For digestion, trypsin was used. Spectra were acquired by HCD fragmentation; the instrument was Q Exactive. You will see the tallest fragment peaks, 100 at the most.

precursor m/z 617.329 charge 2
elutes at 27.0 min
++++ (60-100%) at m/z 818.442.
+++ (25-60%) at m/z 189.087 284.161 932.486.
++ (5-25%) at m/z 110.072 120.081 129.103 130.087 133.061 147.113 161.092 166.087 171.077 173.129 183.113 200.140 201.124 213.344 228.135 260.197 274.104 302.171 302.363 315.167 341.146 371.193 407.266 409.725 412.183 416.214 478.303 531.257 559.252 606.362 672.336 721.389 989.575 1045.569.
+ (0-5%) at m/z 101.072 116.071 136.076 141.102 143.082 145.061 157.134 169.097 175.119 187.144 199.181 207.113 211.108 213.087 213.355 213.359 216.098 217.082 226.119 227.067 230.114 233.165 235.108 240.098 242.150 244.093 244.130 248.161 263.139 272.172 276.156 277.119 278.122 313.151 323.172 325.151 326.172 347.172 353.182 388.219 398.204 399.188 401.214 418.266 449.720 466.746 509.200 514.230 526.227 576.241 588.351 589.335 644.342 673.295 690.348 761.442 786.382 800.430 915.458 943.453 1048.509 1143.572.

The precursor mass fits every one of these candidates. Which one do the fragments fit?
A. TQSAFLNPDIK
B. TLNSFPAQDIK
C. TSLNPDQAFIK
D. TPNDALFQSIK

Best fit: C

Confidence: 0.99
Fragment annotation: Imm-Q (101.07) | Imm-F (120.08) | y1-H2O (129.10) | y1-NH3 (130.09) | y1 (147.11) | a2 (161.09) | b2-H2O (171.08) | internal SL-CO (173.13) | internal SL-H2O (183.11) | b2 (189.09) | internal LN-CO (200.14) | internal SL (201.12) | internal PD (213.09) | internal DQ-CO (216.10) | internal LN (228.14) | internal DQ (244.09) | y2 (260.20) | b3-H2O (284.16) | b3 (302.17) | internal SLN (315.17) | internal PDQ (341.15) | internal QAF (347.17) | a4 (388.22) | b4-H2O (398.20) | b4-NH3 (399.19) | y7-NH3^2 (401.21) | y3 (407.27) | y7^2 (409.73) | internal PDQA (412.18) | b4 (416.21) | y8^2 (466.75) | y4 (478.30) | internal PDQAF (559.25) | y5-NH3 (589.34) | y5 (606.36) | internal PDQAFI (672.34) | y6 (721.39) | y7-H2O (800.43) | y7 (818.44) | y8-NH3 (915.46) | y8 (932.49) | y9 (1045.57)